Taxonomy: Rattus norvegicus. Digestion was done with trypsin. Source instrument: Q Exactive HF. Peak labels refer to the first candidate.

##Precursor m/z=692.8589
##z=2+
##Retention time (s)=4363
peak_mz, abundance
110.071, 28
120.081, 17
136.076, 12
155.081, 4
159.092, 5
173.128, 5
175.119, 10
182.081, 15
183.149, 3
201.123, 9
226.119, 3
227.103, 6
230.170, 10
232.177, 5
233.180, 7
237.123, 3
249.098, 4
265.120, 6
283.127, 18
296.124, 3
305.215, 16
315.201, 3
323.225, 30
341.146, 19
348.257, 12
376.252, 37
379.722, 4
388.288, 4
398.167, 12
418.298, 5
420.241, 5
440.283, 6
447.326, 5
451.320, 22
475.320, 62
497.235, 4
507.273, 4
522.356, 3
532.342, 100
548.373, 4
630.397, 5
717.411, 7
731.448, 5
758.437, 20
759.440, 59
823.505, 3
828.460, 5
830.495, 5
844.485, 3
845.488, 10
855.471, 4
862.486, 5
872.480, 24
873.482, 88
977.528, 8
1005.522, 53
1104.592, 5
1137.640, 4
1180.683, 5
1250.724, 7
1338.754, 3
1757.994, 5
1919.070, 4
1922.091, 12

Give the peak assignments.
y1 +Y at 182.081, y2 +T at 283.127, b1 +[TMTpro]-A at 376.252, b2 +V at 475.320, b3 +G at 532.342, b5 +PE at 758.437, b6 +N at 872.480, y2-H2O at 265.120, a1 at 348.257, a2 at 447.326, a6 at 844.485, internal PEN at 341.146, internal GPEN at 398.167, imm(Y) at 136.076, whole tag at 305.215

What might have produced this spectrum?
1. [TMTpro]-AVGPENMVTY | confident, 99%

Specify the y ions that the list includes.
y1 and y2.

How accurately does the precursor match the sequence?
Error in ppm: +0.3 (calculated m/z 692.8587).